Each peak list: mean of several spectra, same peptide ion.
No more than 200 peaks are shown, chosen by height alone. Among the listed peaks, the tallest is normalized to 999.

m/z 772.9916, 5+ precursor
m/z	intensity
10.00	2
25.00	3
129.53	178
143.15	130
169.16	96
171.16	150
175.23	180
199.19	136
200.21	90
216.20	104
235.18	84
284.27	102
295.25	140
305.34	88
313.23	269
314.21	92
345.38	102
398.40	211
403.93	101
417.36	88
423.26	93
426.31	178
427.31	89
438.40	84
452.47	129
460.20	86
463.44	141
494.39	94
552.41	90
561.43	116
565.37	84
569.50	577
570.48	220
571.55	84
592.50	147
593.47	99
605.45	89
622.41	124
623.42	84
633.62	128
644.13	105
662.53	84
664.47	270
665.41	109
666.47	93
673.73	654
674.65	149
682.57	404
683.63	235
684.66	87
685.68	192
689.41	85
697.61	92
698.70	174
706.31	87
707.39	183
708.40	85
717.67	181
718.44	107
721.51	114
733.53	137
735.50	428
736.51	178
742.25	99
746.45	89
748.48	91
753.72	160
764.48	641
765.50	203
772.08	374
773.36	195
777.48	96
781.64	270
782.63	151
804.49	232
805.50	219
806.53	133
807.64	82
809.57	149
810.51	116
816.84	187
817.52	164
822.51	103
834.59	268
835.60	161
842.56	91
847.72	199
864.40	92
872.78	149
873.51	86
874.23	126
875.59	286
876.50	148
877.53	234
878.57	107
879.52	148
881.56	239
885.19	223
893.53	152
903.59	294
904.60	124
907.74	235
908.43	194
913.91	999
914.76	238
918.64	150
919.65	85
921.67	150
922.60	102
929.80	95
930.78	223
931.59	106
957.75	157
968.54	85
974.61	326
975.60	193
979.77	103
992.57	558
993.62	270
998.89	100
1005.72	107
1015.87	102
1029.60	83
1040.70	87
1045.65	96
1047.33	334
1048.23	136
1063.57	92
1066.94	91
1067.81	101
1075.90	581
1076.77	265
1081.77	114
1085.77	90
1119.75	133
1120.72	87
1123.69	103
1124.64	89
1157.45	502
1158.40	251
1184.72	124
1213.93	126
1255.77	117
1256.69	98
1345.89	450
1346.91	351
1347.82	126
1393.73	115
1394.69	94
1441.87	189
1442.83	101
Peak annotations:
ion	m/z
y1 +R	175.23
y5	569.50
y6 +L	682.57
y7 +V	781.64
y8 +H	918.64
y9 +S	1005.72
y10 +N	1119.75
y12 +PE	1345.89
y12^2+	673.73
y17^2+	998.89
y18^2+ +P	1047.33
y19^2+ +G	1075.90
y20^2+ +Y	1157.45
y21^2+ +L	1213.93
y24^3+ +PTN	913.91
b6	664.47
b7 +A	735.50
b8 +V	834.59
b9 +S	921.67
b10 +A	992.57
b11 +M	1123.69
b17^2+	885.19
y5-17	552.41
b8-17	817.52
b9-18	903.59
b10-18	974.61
y5 iso1	570.48
b6 iso1	665.41
y6 iso1	683.63
b7 iso1	736.51
y7 iso1	782.63
b8 iso1	835.60
y8 iso1	919.65
b9 iso1	922.60
b10 iso1	993.62
y10 iso1	1120.72
b11 iso1	1124.64
y12 iso1	1346.91
Sequence: IQHGLDAVSAMPTNLYGPHDNFHPENSHVLPALIR
ID confidence: 0.99
Chemical formula: C172H262N50O50S; Monoisotopic mass: 3859.9217 Da; Bonds covered: 19 of 34

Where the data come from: The sample is from Zea mays. Note that fragmentation was by HCD. Expect fragment mass errors of up to 0.5 m/z.